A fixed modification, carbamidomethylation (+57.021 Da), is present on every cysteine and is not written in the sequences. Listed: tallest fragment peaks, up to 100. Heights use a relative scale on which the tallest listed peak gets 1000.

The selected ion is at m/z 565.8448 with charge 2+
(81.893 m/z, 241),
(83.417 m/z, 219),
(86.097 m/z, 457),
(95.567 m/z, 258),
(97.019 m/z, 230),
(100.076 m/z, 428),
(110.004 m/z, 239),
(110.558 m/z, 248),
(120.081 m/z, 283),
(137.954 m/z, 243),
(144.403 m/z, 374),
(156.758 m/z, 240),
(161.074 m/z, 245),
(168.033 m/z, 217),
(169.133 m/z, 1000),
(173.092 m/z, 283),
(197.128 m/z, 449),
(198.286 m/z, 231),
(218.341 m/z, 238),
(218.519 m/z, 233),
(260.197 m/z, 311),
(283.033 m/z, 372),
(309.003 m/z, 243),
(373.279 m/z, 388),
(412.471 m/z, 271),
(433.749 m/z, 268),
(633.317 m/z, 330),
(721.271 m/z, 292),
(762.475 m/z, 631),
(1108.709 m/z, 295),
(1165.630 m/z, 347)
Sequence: ATPVLFEILK, probability 90%
Modifications: none
Calculated mass: 1129.6747 Da
Precursor mass error: +0.3 ppm
Explained intensity: 23%
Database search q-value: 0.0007
Species: Sparus aurata
Precursor neutral mass: 1129.675 Da
Fragment ions: 86.097: Imm-L/I; 120.081: Imm-F; 173.092: b2; 260.197: y2; 373.279: y3; 762.475: y6

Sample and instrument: The sample was sourced from Sparus aurata. Sample conditions: material: liver; trial: overcrowding; time: 54 days. Enzyme used for proteolysis: trypsin. For these measurements the instrument was Q Exactive.